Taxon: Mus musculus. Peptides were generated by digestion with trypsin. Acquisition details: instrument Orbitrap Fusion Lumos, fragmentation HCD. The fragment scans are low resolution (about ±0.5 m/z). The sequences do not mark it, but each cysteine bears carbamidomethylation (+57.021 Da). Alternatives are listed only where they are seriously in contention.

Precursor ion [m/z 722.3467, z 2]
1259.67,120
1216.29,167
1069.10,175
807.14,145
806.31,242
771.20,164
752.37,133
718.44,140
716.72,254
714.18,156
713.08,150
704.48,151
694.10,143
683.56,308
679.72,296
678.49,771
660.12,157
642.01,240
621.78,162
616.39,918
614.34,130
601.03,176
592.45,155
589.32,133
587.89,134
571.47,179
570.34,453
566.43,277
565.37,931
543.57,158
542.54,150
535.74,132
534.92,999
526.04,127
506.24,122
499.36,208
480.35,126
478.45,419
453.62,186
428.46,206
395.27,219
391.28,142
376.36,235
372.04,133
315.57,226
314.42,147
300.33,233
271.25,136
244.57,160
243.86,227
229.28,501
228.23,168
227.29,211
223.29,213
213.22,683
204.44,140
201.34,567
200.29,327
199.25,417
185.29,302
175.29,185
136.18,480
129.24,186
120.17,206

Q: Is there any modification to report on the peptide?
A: The answer is no.

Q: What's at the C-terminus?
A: Arginine, i.e. R.

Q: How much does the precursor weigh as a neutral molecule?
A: 1442.679 Da, calculated as (m/z − 1.00728) × 2.

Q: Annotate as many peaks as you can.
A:
  175.29 y1 +R
  592.45 y6
  806.31 y8 +TL
  565.37 y10 2+ +YC
  478.45 b4
  129.24 a1
  136.18 imm(Y)
  807.14 y8 isotope

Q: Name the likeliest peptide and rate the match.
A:
- RASYCTLGTAGMR	fairly high, 95%

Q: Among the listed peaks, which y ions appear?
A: y1, y6, y8 and y10.

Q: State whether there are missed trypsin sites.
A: 1, on the C-terminal side of R1.